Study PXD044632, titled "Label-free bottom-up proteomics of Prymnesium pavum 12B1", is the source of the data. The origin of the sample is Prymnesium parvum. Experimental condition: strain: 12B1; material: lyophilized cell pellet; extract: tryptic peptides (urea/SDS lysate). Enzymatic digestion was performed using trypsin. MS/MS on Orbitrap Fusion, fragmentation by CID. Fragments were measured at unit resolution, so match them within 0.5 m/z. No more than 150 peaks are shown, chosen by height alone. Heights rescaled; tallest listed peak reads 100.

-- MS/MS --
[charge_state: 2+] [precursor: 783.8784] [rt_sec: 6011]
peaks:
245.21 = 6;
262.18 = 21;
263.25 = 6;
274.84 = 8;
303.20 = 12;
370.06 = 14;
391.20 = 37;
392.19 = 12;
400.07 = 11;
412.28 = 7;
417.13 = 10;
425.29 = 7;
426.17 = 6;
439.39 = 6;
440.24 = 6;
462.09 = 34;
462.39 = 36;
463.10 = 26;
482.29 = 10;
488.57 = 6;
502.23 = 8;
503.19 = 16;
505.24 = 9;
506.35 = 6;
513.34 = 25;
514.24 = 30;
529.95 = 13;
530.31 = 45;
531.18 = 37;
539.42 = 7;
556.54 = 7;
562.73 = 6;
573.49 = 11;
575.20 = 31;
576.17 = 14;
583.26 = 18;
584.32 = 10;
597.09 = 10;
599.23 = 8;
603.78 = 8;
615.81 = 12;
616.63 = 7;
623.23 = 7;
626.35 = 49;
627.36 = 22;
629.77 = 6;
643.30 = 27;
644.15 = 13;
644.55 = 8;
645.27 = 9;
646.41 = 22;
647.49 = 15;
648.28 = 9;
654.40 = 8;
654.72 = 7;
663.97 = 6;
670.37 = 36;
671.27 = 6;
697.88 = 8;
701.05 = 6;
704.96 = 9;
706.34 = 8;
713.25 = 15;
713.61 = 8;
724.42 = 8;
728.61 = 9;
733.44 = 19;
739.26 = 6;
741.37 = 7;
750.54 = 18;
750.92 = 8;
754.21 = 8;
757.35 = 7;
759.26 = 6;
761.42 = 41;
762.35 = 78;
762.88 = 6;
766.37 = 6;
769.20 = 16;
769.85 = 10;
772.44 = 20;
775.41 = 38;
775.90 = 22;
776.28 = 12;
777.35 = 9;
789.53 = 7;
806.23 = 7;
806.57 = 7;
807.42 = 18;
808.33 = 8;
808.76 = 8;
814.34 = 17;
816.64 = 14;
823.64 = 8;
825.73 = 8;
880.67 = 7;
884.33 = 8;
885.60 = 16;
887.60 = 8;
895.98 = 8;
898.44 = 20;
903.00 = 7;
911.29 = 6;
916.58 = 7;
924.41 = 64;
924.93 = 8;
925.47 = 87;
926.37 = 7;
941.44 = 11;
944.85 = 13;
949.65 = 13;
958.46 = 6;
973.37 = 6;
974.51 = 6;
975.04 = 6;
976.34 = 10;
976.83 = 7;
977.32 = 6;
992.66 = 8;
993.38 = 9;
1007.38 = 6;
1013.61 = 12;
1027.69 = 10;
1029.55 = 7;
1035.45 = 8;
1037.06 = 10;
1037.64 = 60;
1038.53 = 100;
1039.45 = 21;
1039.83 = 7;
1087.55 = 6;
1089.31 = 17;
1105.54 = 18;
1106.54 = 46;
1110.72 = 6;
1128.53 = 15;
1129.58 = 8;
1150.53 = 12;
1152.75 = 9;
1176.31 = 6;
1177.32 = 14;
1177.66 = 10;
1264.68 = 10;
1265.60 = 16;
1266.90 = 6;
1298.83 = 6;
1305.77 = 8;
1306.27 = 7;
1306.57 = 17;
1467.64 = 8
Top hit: AAC[Carbamidomethyl]NILYDALAESR [99%]
PTMs: carbamidomethylation on C3
Chemical formula: C66H107N19O23S
Calculated monoisotopic mass: 1565.7508 Da
Bonds covered: 10 of 13
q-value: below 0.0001
Observed mass: 1565.742 Da
Order not shown by the fragments: A1-C3, S13-R14
Fragment annotation: 245.21 [y2-NH3], 262.18 [y2], 303.20 [b3], 391.20 [y3], 392.19 [y3 isotope], 400.07 [b4-NH3], 417.13 [b4], 462.39 [y4], 502.23 [a5], 513.34 [b5-NH3], 530.31 [b5], 575.20 [y5], 576.17 [y5 isotope], 626.35 [b6-NH3], 627.36 [b6-NH3 isotope], 643.30 [b6], 644.15 [b6 isotope], 646.41 [y6], 761.42 [y7], 789.53 [b7-NH3], 806.57 [b7], 924.41 [y8], 992.66 [b9], 1037.64 [y9], 1087.55 [b10-H2O], 1105.54 [b10], 1150.53 [y10], 1264.68 [y11], 1305.77 [b12]